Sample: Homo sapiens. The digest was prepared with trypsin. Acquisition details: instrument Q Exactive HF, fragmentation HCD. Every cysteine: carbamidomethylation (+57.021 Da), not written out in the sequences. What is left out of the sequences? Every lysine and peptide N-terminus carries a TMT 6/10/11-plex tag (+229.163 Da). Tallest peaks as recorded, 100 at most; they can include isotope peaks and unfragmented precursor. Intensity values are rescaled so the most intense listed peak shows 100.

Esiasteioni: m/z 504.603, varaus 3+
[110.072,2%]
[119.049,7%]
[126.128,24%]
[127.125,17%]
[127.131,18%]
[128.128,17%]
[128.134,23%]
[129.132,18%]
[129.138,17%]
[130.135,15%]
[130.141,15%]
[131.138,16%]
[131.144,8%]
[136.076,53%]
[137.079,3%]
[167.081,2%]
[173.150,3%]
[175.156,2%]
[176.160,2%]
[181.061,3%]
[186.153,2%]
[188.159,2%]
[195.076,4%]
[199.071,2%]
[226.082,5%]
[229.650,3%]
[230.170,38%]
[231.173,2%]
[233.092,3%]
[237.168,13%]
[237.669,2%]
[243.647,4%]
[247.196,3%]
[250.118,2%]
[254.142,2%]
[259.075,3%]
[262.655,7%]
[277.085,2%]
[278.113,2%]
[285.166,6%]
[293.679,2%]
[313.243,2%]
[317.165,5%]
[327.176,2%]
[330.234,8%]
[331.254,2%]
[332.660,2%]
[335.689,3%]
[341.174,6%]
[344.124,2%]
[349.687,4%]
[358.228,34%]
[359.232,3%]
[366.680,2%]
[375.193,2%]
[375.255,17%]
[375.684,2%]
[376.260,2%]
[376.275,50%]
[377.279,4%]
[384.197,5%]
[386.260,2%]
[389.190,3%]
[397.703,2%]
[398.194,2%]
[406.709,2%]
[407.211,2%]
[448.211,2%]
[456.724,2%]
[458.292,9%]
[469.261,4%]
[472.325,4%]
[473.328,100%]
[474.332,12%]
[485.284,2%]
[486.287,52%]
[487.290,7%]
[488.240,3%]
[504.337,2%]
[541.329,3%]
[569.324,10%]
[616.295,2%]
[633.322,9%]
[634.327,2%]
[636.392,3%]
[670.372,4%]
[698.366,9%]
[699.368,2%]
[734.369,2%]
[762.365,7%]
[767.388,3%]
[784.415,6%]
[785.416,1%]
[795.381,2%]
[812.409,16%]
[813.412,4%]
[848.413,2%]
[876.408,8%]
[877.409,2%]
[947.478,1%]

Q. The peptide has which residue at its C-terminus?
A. Lysine, written K.

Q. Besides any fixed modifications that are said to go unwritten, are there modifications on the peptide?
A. Yes. Modification(s): oxidation on M3.

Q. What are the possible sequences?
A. QQM[+15.9949]ENYPK (99%)

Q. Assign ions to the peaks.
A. 126.128 = tag reporter, 127.125 = tag reporter, 127.131 = tag reporter, 128.128 = tag reporter, 128.134 = tag reporter, 129.132 = tag reporter, 129.138 = tag reporter, 130.135 = tag reporter, 130.141 = tag reporter, 131.138 = tag reporter, 131.144 = tag reporter, 136.076 = imm(Y), 137.079 = imm(Y) M+1, 230.170 = whole tag, 231.173 = whole tag M+1, 237.168 = y2^2+, 237.669 = y2^2+ M+1, 250.118 = internal NY-CO, 259.075 = internal M[+15.9949]E-H2O, 277.085 = internal M[+15.9949]E, 278.113 = internal NY, 330.234 = a1, 358.228 = b1, 359.232 = b1 M+1, 376.275 = y1, 377.279 = y1 M+1, 458.292 = a2, 469.261 = b2-NH3, 473.328 = y2, 474.332 = y2 M+1, 486.287 = b2, 487.290 = b2 M+1, 569.324 = b3-CH4SO, 616.295 = b3-NH3, 633.322 = b3, 634.327 = b3 M+1, 636.392 = y3, 698.366 = b4-CH4SO, 699.368 = b4-CH4SO M+1, 734.369 = a4, 762.365 = b4, 812.409 = b5-CH4SO, 813.412 = b5-CH4SO M+1, 848.413 = a5, 876.408 = b5, 877.409 = b5 M+1

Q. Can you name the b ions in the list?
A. b1, b2, b3, b4 and b5.

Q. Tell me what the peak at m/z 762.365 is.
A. The ion at m/z 762.365 is b4, corresponding to the first 4 residues (QQME), charge 1+.

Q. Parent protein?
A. CD63 antigen (CD63, P08962), residues 121 to 128.